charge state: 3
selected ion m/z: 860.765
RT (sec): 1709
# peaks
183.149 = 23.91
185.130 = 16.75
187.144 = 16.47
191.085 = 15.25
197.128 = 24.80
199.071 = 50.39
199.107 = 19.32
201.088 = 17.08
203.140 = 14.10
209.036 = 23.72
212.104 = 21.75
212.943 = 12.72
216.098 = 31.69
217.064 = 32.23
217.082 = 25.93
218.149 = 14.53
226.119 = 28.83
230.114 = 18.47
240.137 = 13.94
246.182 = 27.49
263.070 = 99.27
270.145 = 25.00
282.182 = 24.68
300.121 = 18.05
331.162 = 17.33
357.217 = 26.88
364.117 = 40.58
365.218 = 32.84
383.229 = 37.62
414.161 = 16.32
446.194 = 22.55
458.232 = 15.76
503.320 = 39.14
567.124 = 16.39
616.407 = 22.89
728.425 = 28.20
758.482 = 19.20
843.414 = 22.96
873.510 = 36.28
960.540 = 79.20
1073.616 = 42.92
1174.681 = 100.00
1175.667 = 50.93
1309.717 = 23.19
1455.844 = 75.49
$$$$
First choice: M[Oxidation]DTTNTDTQTPAITLSDAALKEVK
Confidence: 90%
Modified residues: oxidation on M1 | Calculated mass: 2579.2636 Da | Backbone bonds with an ion: 11 of 23 | Protein match: FeS cluster assembly protein (iscA, A0A0K2GJ83) | Species: Nitrospira moscoviensis | Residues whose order the peaks leave open: M1-D2, T4-T10, P11-I13, K21-E22, V23-K24
Assignments: 1174.681 [y_11]; 263.070 [b_2]; 960.540 [y_9]; 1455.844 [y_14]; 199.071 [b_2-CH4SO]; 1073.616 [y_10]; 364.117 [b_3]; 503.320 [y_4]; 383.229 [internal TPAI]; 873.510 [y_8]; 216.098 [internal TN]; 728.425 [y_14^2]; 246.182 [y_2]; 357.217 [y_3-H2O]; 217.082 [internal DT]; 270.145 [internal TPA]; 282.182 [internal PAI]; 616.407 [y_5]; 212.104 [internal TQ-H2O]; 199.107 [internal TP]; 758.482 [y_7]; 230.114 [internal TQ]; 300.121 [b_3-CH4SO]; 331.162 [internal TQT]; 185.130 [internal AI]

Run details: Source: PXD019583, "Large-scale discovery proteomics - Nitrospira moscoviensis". The sample material stems from Nitrospira moscoviensis. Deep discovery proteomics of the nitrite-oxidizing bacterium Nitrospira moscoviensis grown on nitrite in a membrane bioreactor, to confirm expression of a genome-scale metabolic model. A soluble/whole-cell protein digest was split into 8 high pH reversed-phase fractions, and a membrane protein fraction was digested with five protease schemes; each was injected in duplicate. Recorded for this sample: strain: M-1; genome: NZ_CP011801.1; material: cells; medium: NOB mineral salts medium with nitrite; setting: membrane bioreactor, steady state; extract: membrane protein fraction (DDM solubilised). The peptides come from proteins digested with trypsin. The measurements were made on Q Exactive.